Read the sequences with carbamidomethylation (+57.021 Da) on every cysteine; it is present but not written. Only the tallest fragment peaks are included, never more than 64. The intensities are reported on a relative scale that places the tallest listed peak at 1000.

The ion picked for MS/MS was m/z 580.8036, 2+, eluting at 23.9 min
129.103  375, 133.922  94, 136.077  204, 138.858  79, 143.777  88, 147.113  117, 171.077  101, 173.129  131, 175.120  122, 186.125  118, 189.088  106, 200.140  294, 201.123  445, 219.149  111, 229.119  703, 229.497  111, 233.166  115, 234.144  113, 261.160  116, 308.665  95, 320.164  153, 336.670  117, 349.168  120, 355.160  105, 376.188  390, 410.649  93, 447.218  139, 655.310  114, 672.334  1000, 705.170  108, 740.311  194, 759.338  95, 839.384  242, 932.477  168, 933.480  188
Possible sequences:
  VEFIPQEGNK, 99%
PTMs: none | Monoisotopic mass: 1159.5873 Da | Share of listed intensity explained: 58% | Cleavages seen: 6 of 9 | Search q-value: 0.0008 | Observed mass: 1159.593 Da
Identified fragments:
147.113,y1 +K
261.160,y2 +N
447.218,y4 +EG
672.334,y6 +PQ
336.670,y6++
932.477,y8 +FI
229.119,b2 +VE
376.188,b3 +F
129.103,y1-H2O
655.310,y6-NH3
201.123,a2
355.160,PQE internal
933.480,y8 13C

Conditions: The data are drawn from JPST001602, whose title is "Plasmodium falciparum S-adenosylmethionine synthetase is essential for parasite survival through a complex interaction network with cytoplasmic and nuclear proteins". The sample: organism: Plasmodium falciparum; strain: NF54; extract: streptavidin pull-down of biotinylated proteins; method: nanoLC-MS/MS Orbitrap Exploris 480 DDA positive mode. Peptides were produced with trypsin as the protease. The fragmentation method was HCD.